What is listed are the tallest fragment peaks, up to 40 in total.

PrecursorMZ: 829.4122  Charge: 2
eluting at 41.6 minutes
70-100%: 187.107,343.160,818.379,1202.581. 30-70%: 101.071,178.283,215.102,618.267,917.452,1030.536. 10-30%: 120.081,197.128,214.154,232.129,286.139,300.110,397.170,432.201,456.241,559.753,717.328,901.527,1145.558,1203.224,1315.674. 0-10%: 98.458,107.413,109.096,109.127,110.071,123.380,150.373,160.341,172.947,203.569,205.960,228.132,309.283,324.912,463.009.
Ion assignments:
- Imm-Q, 101.071
- a2, 187.107
- b2, 215.102
- VQ internal, 228.132
- IGD internal, 286.139
- b3, 343.160
- y3, 432.201
- b4, 456.241
- y5, 618.267
- y6, 717.328
- y7, 818.379
- y8, 917.452
- y9, 1030.536
- y10, 1145.558
- y11, 1202.581
- y12, 1315.674
Matches:
1. DVQIGDIVTVGEC(+57.02)RP (confident, 99%)
Modifications: carbamidomethylation on C13 | Elemental formula: C69H116N20O25S | Theoretical neutral mass: 1656.8141 Da | Bond coverage: 10 of 14 | From protein: Small ribosomal subunit protein uS17 (RPS11, P62280) | Protein positions: 119-133 | Species: Homo sapiens | Cleavage: one end was not made by the enzyme | Residues whose order the peaks leave open: D1-V2, G11-E12, C13-P15

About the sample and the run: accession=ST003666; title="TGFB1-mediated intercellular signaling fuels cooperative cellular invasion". Source species: Homo sapiens. The sample: material: conditioned medium; strain: leader subpopulation. The digestion used trypsin. Acquisition: HCD on Thermo Orbitrap Fusion Lumos Tribrid.